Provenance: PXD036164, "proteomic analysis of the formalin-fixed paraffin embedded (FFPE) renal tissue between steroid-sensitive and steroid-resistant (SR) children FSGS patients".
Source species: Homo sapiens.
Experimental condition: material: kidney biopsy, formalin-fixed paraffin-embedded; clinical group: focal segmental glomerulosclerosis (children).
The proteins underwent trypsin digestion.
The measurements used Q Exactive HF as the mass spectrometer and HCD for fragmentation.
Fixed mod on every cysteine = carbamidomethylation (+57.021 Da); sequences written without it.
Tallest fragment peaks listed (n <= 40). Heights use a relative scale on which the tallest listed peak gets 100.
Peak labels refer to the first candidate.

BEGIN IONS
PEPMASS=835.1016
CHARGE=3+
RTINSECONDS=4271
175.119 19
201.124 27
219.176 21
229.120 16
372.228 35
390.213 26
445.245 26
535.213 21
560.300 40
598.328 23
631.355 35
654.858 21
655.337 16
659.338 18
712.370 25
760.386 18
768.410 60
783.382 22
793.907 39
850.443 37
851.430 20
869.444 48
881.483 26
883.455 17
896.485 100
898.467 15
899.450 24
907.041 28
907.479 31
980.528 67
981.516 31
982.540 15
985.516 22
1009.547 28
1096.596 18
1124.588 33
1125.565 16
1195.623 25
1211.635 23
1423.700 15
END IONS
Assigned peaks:
m/z 768.41: y8
m/z 793.91: y15(2+)
m/z 850.44: y16(2+)
m/z 631.36: y7
m/z 1124.59: y11
m/z 1009.55: y10
m/z 390.21: y4
m/z 881.48: y9
m/z 1195.62: y12
m/z 712.37: y14(2+)
m/z 899.45: b8-H2O
m/z 654.86: y13(2+)
m/z 535.21: b5
m/z 175.12: y1
m/z 898.47: y17-NH3(2+)
Rank 1: SGENFK[Formyl]LLYDLADQLHAAVGASR [very likely, 85%]
Mods: formylation on K6; Monoisotopic mass: 2502.2503 Da; Precursor error: +13.0 ppm; Intensity explained: 38%; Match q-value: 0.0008